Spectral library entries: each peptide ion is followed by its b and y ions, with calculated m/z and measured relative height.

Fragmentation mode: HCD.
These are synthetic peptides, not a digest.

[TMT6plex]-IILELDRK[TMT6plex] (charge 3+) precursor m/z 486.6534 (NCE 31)
266.692: 100 <y_2^2+>
324.206: 3 <y_3^2+>
343.254: 12 <b_1>
376.276: 14 <y_1>
380.748: 78 <y_4^2+>
445.269: 1 <y_5^2+>
456.338: 13 <b_2>
501.811: 2 <y_6^2+>
532.377: 1 <y_2>
541.842: 4 <b_7^2+>
558.353: 9 <y_7^2+>
569.422: 9 <b_3>
698.465: 21 <b_4>
811.549: 2 <b_5>
926.576: 12 <b_6>

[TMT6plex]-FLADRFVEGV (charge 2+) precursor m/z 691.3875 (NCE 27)
118.086: 3 <y_1>
175.108: 5 <y_2>
304.150: 5 <y_3>
377.239: 21 <b_1>
416.748: 17 <b_5^2+>
490.323: 7 <b_2>
539.816: 13 <b_7^2+>
561.360: 5 <b_3>
604.337: 100 <b_8^2+>
632.848: 16 <b_9^2+>
676.387: 41 <b_4>
706.388: 43 <y_6>
821.415: 2 <y_7>
892.452: 7 <y_8>
1005.536: 13 <y_9>
1078.625: 3 <b_7>

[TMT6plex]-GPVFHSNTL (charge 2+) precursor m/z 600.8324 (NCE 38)
132.102: 1 <y_1>
233.150: 10 <y_2>
287.192: 9 <b_1>
384.224: 39 <b_5^2+>
427.740: 32 <b_6^2+>
483.313: 47 <b_3>
484.761: 17 <b_7^2+>
535.285: 7 <b_8^2+>
571.283: 4 <y_5>
630.381: 100 <b_4>
767.440: 11 <b_5>
854.472: 2 <b_6>

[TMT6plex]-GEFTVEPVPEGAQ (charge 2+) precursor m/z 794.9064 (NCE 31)
147.076: 30 <y_1>
218.114: 7 <y_2>
275.135: 10 <y_3>
287.192: 2 <b_1>
404.178: 3 <y_4>
416.234: 5 <b_2>
501.230: 100 <y_5>
563.303: 6 <b_3>
664.350: 16 <b_4>
697.352: 5 <y_7>
763.419: 27 <b_5>
892.461: 58 <b_6>
989.514: 25 <b_7>
1088.583: 68 <b_8>
1314.678: 3 <b_10>
1442.736: 3 <b_12>

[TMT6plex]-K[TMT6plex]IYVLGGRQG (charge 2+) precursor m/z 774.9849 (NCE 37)
204.098: 17 <y_2>
417.220: 10 <y_4>
474.242: 27 <y_5>
538.368: 38 <b_5^2+>
566.878: 22 <b_6^2+>
587.326: 22 <y_6>
587.428: 100 <b_1>
673.440: 51 <b_8^2+>
686.394: 18 <y_7>
700.512: 31 <b_2>
849.458: 24 <y_8>
863.576: 38 <b_3>
962.542: 32 <y_9>
1075.728: 13 <b_5>

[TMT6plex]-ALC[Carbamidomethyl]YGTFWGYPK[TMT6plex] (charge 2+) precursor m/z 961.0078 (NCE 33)
301.207: 22 <b_1>
376.276: 7 <y_1>
414.291: 19 <b_2>
473.328: 100 <y_2>
574.322: 18 <b_3>
636.392: 8 <y_3>
693.413: 21 <y_4>
737.385: 9 <b_4>
794.407: 7 <b_5>
879.493: 12 <y_5>
895.455: 11 <b_6>
1026.561: 5 <y_6>
1042.523: 13 <b_7>
1127.609: 2 <y_7>
1184.630: 6 <y_8>
1228.602: 6 <b_8>
1285.624: 8 <b_9>
1347.693: 3 <y_9>
1448.687: 9 <b_10>
1507.724: 3 <y_10>
1620.808: 2 <y_11>

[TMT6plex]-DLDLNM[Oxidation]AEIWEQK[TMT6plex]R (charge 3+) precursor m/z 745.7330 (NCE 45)
175.119: 33 <y_1>
266.692: 3 <y_2^2+>
330.721: 10 <y_3^2+>
345.197: 64 <b_1>
395.243: 2 <y_4^2+>
458.281: 17 <b_2>
488.282: 4 <y_5^2+>
532.377: 2 <y_2>
544.824: 6 <y_6^2+>
573.308: 100 <b_3>
609.346: 1 <y_7^2+>
644.864: 4 <y_8^2+>
660.435: 6 <y_3>
686.392: 25 <b_4>
789.478: 5 <y_4>
800.435: 24 <b_5>
975.557: 6 <y_5>
1088.641: 3 <y_6>
1217.684: 2 <y_7>
1288.721: 2 <y_8>

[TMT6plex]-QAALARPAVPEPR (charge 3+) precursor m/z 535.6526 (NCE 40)
175.119: 34 <y_1>
272.172: 100 <y_2>
358.229: 10 <b_1>
420.766: 10 <b_6^2+>
429.266: 10 <b_2>
498.267: 11 <y_4>
500.303: 23 <b_3>
504.811: 9 <b_8^2+>
553.327: 2 <y_10^2+>
554.345: 14 <b_9^2+>
597.336: 7 <y_5>
602.872: 6 <b_10^2+>
613.387: 17 <b_4>
624.365: 2 <y_12^2+>
667.393: 28 <b_11^2+>
684.424: 7 <b_5>
715.919: 1 <b_12^2+>
765.425: 24 <y_7>
1107.684: 2 <b_9>

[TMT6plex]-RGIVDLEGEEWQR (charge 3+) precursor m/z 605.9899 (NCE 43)
175.119: 27 <y_1>
193.639: 6 <b_1^2+>
222.150: 14 <b_2^2+>
278.692: 6 <b_3^2+>
303.178: 7 <y_2>
328.226: 6 <b_4^2+>
385.740: 100 <b_5^2+>
442.282: 4 <b_6^2+>
443.293: 4 <b_2>
489.257: 13 <y_3>
506.803: 5 <b_7^2+>
535.314: 5 <b_8^2+>
556.377: 4 <b_3>
599.835: 5 <b_9^2+>
618.299: 9 <y_4>
655.445: 2 <b_4>
664.356: 2 <b_10^2+>
747.342: 2 <y_5>
770.472: 11 <b_5>
804.363: 12 <y_6>
883.556: 1 <b_6>
933.406: 5 <y_7>
1046.490: 4 <y_8>

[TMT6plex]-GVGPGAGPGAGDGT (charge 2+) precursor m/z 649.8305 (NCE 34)
120.066: 3 <y_1>
177.087: 7 <y_2>
287.192: 9 <b_1>
349.135: 2 <y_4>
386.260: 21 <b_2>
420.173: 2 <y_5>
443.282: 26 <b_3>
477.194: 2 <y_6>
540.334: 2 <b_4>
574.247: 19 <y_7>
597.356: 37 <b_5>
631.268: 9 <y_8>
668.393: 65 <b_6>
725.414: 100 <b_7>
879.489: 19 <b_9>
950.526: 18 <b_10>
1007.547: 6 <b_11>
1122.574: 4 <b_12>

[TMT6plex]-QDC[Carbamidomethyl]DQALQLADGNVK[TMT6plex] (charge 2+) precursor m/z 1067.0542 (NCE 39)
358.229: 48 <b_1>
376.276: 100 <y_1>
473.256: 82 <b_2>
475.344: 33 <y_2>
537.311: 1 <y_8^2+>
589.387: 12 <y_3>
633.286: 13 <b_3>
646.409: 97 <y_4>
748.313: 96 <b_4>
761.435: 22 <y_5>
832.473: 26 <y_6>
876.372: 45 <b_5>
945.557: 14 <y_7>
947.409: 47 <b_6>
1060.493: 25 <b_7>
1073.615: 7 <y_8>
1186.699: 7 <y_9>
1188.552: 21 <b_8>
1257.736: 3 <y_10>
1301.636: 5 <b_9>
1372.673: 2 <b_10>
1385.795: 2 <y_11>
1487.700: 5 <b_11>